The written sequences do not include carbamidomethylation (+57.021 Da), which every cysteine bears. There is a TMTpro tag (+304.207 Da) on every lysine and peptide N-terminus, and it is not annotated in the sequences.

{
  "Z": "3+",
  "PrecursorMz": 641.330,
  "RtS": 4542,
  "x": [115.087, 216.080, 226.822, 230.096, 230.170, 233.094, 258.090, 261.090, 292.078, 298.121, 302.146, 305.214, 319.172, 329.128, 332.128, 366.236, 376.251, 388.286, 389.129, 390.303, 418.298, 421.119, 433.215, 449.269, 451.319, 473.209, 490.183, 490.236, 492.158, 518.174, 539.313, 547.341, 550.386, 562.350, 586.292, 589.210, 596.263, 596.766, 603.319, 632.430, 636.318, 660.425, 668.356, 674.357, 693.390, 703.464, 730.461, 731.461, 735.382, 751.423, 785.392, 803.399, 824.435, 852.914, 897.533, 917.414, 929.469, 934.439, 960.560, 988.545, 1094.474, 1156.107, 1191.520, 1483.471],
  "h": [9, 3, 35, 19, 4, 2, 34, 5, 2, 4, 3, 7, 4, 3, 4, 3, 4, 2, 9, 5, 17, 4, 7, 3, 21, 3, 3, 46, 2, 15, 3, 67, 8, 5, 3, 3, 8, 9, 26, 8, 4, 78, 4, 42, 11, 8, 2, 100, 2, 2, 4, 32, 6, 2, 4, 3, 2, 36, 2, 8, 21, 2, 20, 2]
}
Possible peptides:
#1 IELAPCMEALGNSGR: 99%
Modified residues: only the fixed ones; Molecular formula: C74[13C]7H137N21[15N]2O26S2; Calculated mass: 1920.9722 Da; Share of listed intensity explained: 81%; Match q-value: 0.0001; From protein: enoyl-CoA hydratase (Bd1836, Q6MM12); Location: 569-583; Taxon: Bdellovibrio bacteriovorus; Stretches of unproven order: S13-R15
Marked peaks:
internal-PC-CO	230.096
internal-ME-CO	233.094
internal-PC	258.090
internal-ME	261.090
internal-CM	292.078
y3-NH3+	302.146
tag ion	305.214
y3+	319.172
internal-APC	329.128
internal-MEA	332.128
internal-PCM	389.129
a1+	390.303
b1+	418.298
internal-CME	421.119
y4+	433.215
y5-NH3+	473.209
y5+	490.236
internal-CMEA	492.158
internal-PCME	518.174
b2+	547.341
y6-NH3+	586.292
internal-PCMEA	589.210
y11++	596.263
y11++ iso1	596.766
y6+	603.319
a3+	632.430
b3+	660.425
y7+	674.357
a4+	703.464
b4+	731.461
y8-H2O+	785.392
y8+	803.399
y9-NH3+	917.414
y9+	934.439
b6+	988.545
y10+	1094.474
y11+	1191.520

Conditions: The sample comes from Bdellovibrio bacteriovorus HD100. Enzyme used for proteolysis: trypsin. The peptides were measured on Orbitrap Fusion Lumos.